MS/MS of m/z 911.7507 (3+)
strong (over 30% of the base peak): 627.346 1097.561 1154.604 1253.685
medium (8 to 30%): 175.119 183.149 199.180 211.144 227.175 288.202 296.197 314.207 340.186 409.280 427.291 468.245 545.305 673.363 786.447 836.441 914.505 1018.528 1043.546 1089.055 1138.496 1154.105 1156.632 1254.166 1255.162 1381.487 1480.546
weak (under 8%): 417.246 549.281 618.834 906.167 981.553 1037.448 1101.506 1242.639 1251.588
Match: [Carbamidomethyl]-MWSGEDSTAEDDVPLEQIQQEIR
Probability correct: 0.20
Alternative assignments: MWSGEDSTAEDD[Carbamidomethyl]VPLEQIQQEIR, probability 0.10; MWSGED[Carbamidomethyl]STAEDDVPLEQIQQEIR, probability 0.10; MWSGEDSTAED[Carbamidomethyl]DVPLEQIQQEIR, probability 0.10
The fragments leave the site open.
Measured neutral mass: 2732.230 Da
Ions assigned (first sequence): 175.119 (y1); 183.149 (internal PL-CO); 211.144 (internal PL); 288.202 (y2); 340.186 (internal PLE); 417.246 (y3); 468.245 (internal PLEQ); 545.305 (y4); 618.834 (y10-NH3 2+); 627.346 (y10 2+); 673.363 (y5); 786.447 (y6); 914.505 (y7); 1043.546 (y8); 1156.632 (y9); 1253.685 (y10); 1381.487 (b12); 1480.546 (b13)

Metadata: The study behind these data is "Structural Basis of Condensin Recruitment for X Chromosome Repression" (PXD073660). The sample was taken from Caenorhabditis elegans. Recorded for this sample: treatment: BS3 cross-linking; dose: 0.5 mM BS3; extract: in-gel trypsin digest of cross-linked bands. The protease here was trypsin. The data come from Orbitrap Ascend.